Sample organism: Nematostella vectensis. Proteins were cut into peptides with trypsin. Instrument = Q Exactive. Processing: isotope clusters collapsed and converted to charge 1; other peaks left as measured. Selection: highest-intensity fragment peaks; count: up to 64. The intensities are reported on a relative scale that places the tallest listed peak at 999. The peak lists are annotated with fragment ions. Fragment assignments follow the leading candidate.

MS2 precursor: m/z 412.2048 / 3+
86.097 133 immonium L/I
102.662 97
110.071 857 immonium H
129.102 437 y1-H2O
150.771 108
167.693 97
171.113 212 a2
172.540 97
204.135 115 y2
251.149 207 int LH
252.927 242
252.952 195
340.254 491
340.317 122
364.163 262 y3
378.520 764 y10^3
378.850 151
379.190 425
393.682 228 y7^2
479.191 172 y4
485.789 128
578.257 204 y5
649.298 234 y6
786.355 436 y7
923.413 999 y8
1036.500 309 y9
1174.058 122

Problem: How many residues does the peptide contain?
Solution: It has 11 residues.

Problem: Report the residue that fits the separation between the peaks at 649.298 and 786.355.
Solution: Spacing 137.057 -> histidine (H), residue mass 137.059.

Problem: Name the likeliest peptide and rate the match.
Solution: TPLHHAVDC(+57.02)GK
ID confidence: 99%